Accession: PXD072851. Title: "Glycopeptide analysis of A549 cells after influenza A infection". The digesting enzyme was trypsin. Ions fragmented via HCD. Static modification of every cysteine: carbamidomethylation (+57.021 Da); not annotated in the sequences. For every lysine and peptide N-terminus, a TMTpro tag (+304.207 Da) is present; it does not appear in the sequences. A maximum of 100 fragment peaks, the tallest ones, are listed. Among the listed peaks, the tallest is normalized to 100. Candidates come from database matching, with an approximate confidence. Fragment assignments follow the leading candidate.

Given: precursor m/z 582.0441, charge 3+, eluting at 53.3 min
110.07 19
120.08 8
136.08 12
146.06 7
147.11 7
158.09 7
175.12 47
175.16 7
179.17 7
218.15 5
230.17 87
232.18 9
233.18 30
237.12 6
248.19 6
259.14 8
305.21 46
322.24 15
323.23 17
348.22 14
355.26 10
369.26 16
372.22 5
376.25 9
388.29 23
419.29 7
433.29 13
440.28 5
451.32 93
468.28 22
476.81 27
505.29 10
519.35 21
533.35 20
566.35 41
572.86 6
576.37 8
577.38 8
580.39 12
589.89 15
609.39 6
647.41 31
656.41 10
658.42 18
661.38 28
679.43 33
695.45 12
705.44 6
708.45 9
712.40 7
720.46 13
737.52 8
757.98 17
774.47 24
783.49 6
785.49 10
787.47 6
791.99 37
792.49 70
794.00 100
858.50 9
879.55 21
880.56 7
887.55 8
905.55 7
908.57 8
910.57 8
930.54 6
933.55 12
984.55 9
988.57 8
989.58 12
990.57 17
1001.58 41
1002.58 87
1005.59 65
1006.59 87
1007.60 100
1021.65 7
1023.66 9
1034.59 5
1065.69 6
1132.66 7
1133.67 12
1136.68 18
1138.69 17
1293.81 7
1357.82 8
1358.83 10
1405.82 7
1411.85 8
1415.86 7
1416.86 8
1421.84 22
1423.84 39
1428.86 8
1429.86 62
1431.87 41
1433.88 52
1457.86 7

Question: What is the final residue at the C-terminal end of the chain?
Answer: K, that is, lysine.

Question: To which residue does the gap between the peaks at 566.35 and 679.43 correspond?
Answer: The observed gap, 113.08, agrees with the residue mass of leucine or isoleucine (L/I), 113.08.

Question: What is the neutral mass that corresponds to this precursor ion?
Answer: Computed: 1743.110 Da. Method: (m/z − 1.00728) × 3.

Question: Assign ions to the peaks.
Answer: 451.32 = y(1)+ +K, 566.35 = y(2)+ +D, 679.43 = y(3)+ +L, 879.55 = y(5)+ +SL, 1007.60 = y(6)+ +Q, 737.52 = b(1)+ +K, 369.26 = b(1)++, 433.29 = b(2)++ +Q, 476.81 = b(3)++ +S, 1065.69 = b(4)+ +L, 533.35 = b(4)++, 589.89 = b(5)++ +L, 1293.81 = b(6)+ +D, 647.41 = b(6)++, 990.57 = y(6)-NH3+, 576.37 = prec-NH3+++, 305.21 = tag ion

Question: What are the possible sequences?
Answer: KQSLLDK
Reliability: very high

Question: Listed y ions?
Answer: y1, y2, y3, y5 and y6.

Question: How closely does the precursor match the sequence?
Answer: The error is +1.6 ppm, given a calculated m/z of 582.0431.